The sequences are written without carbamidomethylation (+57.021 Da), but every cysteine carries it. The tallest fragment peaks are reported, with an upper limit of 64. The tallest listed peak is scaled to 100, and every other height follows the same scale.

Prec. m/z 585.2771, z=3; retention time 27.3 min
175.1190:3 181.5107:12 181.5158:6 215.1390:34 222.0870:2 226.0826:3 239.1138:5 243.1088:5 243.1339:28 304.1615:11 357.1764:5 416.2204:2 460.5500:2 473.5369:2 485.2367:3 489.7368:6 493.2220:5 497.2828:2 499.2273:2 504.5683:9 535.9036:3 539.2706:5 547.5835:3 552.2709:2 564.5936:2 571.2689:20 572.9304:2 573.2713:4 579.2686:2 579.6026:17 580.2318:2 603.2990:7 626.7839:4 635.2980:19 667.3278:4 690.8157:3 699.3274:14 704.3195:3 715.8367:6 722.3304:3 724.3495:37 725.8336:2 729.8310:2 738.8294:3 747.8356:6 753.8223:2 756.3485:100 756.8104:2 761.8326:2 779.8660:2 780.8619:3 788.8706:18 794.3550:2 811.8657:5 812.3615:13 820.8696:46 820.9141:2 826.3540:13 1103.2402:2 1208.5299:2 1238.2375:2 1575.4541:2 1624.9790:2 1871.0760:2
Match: IENQQYM(ox)ERIEER
How sure: very high
Not ruled out: -
Theoretical neutral mass: 1752.8101 Da; Precursor error: -0.4 ppm; Share of listed intensity explained: 80%; Cleavages seen: 10 of 12
Assignments: 756.3485 (y11²⁺), 820.8696 (y12²⁺), 724.3495 (y11-CH4SO²⁺), 215.1390 (a2), 243.1339 (b2), 571.2689 (y8²⁺), 635.2980 (y9²⁺), 788.8706 (y12-CH4SO²⁺), 579.6026 (parent-NH3³⁺), 699.3274 (y10²⁺), 812.3615 (y12-NH3²⁺), 304.1615 (y2), 504.5683 (y11³⁺), 603.2990 (y9-CH4SO²⁺), 747.8356 (y11-NH3²⁺), 489.7368 (y7²⁺), 539.2706 (y8-CH4SO²⁺), 811.8657 (y12-H2O²⁺), 243.1088 (int NQ), 357.1764 (b3), 626.7839 (y9-NH3²⁺), 667.3278 (y10-CH4SO²⁺), 690.8157 (y10-NH3²⁺), 175.1190 (y1), 547.5835 (y12³⁺), 485.2367 (b4), 579.2686 (parent-H2O³⁺), 1208.5299 (b9), 416.2204 (y6²⁺), 725.8336 (b11²⁺)

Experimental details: Species sampled: Chlamydomonas reinhardtii. Sample details: strain: CC-4422 (dhc1b-3, mt+); genotype: dhc1b-3 temperature-sensitive dynein-2 heavy chain mutant; material: cilia; treatment: 34 °C for 10 hours, in situ DSSO cross-linking; medium: Tris-acetate-phosphate (TAP); extract: DSSO cross-linked peptides, size exclusion chromatography fraction; fraction: SEC B12. Protein cleavage by trypsin. For these measurements the instrument was Orbitrap Eclipse.